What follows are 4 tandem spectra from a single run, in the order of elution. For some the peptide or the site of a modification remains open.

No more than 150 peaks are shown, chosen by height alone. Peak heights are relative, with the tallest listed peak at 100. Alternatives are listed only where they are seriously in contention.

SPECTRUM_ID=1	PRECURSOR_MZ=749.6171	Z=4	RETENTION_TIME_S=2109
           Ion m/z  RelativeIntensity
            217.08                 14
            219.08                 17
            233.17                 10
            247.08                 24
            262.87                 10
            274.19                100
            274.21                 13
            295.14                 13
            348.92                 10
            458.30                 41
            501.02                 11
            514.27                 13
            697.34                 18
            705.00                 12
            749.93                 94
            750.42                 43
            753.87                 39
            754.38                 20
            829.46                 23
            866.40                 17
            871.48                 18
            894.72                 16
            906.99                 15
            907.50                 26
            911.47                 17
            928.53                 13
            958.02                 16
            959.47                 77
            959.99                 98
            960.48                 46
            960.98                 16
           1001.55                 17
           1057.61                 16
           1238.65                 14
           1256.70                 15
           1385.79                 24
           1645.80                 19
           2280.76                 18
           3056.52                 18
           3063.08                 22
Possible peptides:
- SESGSSVC(+57.02)VLAPGGTVLAYC(+57.02)PDGGRKDVR at M+1 - 60%
Fragment annotation:
* 217.08 = b2
* 274.19 = y2
* 697.34 = y12^2+
* 753.87 = y13^2+
* 959.47 = y18^2+

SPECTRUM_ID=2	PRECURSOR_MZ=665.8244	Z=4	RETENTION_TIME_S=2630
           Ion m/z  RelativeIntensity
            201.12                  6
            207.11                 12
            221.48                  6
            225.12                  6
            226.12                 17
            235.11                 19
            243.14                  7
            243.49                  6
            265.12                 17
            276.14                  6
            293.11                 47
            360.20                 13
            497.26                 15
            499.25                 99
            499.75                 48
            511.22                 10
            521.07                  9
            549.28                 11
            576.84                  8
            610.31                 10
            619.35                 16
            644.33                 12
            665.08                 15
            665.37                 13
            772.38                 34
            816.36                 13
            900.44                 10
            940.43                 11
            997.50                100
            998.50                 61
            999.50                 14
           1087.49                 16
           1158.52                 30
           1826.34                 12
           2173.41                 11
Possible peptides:
- VGEDMHTIGFAIYEVPQQFHGQR at M+1 - 90%
Calculated monoisotopic mass: 2658.2649 Da
Protein's organism: Salmo salar
Stretches of unproven order: V1-G9, I12-V15, G21-R23
Fragment annotation:
* 226.12 = internal-PQ
* 265.12 = internal-YE-CO
* 293.11 = internal-YE
* 360.20 = y3
* 497.26 = y4
* 499.25 = y8^2+
* 499.75 = y8^2+ M+1
* 644.33 = y5
* 772.38 = y6
* 900.44 = y7
* 940.43 = b9
* 997.50 = y8
* 998.50 = y8 M+1
* 999.50 = y8 M+2
* 1087.49 = b10
* 1158.52 = b11

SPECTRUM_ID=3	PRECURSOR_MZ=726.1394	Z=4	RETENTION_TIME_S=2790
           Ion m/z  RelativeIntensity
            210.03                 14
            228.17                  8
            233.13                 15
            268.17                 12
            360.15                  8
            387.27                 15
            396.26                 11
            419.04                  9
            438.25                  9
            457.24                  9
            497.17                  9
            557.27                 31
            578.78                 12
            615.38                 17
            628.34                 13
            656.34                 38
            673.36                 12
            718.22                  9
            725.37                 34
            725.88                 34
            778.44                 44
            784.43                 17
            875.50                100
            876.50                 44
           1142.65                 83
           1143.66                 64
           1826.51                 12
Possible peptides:
- AVDRDVKEGADMLMVKPGLPYLDIVR at M+1 - 90%
Calculated monoisotopic mass: 2899.5300 Da
Stretches of unproven order: A1-D5, G9-D11, M12-K16, P17-L19, L22-D23, I24-R26
Fragment annotation:
* 228.17 = internal-VK
* 268.17 = internal-PGL
* 387.27 = y3
* 396.26 = internal-KPGL
* 438.25 = y7^2+
* 457.24 = b8^2+
* 557.27 = b5
* 578.78 = b11^2+
* 615.38 = y5
* 628.34 = a6
* 656.34 = b6
* 778.44 = y6
* 784.43 = b7
* 875.50 = y7
* 876.50 = y7 M+1
* 1142.65 = y10
* 1143.66 = y10 M+1

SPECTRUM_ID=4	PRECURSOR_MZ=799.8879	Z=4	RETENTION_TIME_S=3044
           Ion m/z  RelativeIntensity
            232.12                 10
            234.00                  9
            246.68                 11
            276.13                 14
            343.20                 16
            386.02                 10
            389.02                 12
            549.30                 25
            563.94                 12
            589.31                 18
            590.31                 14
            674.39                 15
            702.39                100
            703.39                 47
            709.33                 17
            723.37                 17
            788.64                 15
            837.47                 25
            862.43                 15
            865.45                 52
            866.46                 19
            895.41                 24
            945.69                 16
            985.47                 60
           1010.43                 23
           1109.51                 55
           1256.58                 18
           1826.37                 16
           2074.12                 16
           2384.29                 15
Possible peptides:
- RGFEVLYMTEPIDEYC(+57.02)VQQLKEFDGK at M+2 - 55%
Fragment annotation:
* 589.31 = b5
* 590.31 = b5 M+1
* 702.39 = b6
* 703.39 = b6 M+1
* 709.33 = y23^4+
* 723.37 = y6
* 837.47 = a7
* 865.45 = b7
* 866.46 = b7 M+1

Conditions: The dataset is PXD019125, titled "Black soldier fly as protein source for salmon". In terms of species, the sample is from Salmo salar. Proteins were proteolysed with trypsin. Note that the data were acquired on Q Exactive with HCD fragmentation.